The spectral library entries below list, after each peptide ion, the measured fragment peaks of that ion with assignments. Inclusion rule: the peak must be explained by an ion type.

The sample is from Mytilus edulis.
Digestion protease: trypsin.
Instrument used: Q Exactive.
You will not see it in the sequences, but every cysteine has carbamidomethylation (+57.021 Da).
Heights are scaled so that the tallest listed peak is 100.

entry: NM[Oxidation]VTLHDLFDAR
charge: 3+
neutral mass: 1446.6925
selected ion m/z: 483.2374
m/z|INTENSITY|Ion
104.052|11|imm M
110.071|68|imm H
120.080|51|imm F
158.092|10|y_1-NH3
175.118|35|y_1
198.086|7|b_2-CH4SO
201.122|13|internal-VT
229.117|7|internal-DL
235.107|9|internal-FD-CO
246.155|100|y_2
253.091|13|internal-HD
262.085|12|b_2
263.101|7|internal-FD
361.183|15|y_3
366.174|8|internal-LHD
437.213|27|y_7(2+)
508.248|23|y_4
621.334|25|y_5
736.357|41|y_6
873.425|17|y_7
Match probability: 99%

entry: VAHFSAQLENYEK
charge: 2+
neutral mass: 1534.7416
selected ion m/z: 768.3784
m/z|INTENSITY|Ion
110.071|100|imm H
120.081|9|imm F
129.102|85|y_1-H2O
130.086|26|y_1-NH3
136.076|40|imm Y
147.112|34|y_1
209.103|8|internal-AH
216.097|20|internal-EN-CO
244.091|9|internal-EN
257.139|24|internal-HF-CO
276.155|8|y_2
285.134|24|internal-HF
290.161|9|b_3-H2O
308.171|83|b_3
439.216|8|y_3
455.243|7|b_4
553.257|21|y_4
682.305|12|y_5
683.317|27|y_11(2+)
741.360|8|b_7
795.377|20|y_6
994.489|7|y_8
1081.511|50|y_9
1228.588|38|y_10
Match probability: 99%

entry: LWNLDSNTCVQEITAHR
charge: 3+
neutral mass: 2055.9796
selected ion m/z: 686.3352
m/z|INTENSITY|Ion
159.092|51|imm W
175.118|59|y_1
272.174|66|a_2
300.170|51|b_2
484.261|72|y_4
597.341|42|y_5
726.387|59|y_6
854.447|100|y_7
953.510|41|y_8
1113.543|61|y_9
Match probability: 99%

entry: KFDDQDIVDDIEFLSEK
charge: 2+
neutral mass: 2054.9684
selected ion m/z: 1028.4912
m/z|INTENSITY|Ion
147.113|17|y_1
243.132|11|internal-IE
276.153|11|y_2
330.128|12|internal-VDD
363.188|100|y_3
391.196|30|b_3
474.148|14|internal-DDQD
476.271|57|y_4
506.222|56|b_4
617.261|15|b_5-NH3
623.336|61|y_5
749.307|70|b_6
752.380|44|y_6
862.392|39|b_7
865.464|33|y_7
961.459|56|b_8
980.488|41|y_8
1019.977|26|parent-NH3(2+)
1076.498|29|b_9
1095.522|56|y_9
1174.486|13|b_10-NH3
1191.508|80|b_10
1194.595|88|y_10
1304.601|17|b_11
1307.671|43|y_11
1422.711|30|y_12
1433.646|74|b_12
1533.714|13|y_13-NH3
1665.778|12|y_14
1780.819|32|b_15
Match probability: 99%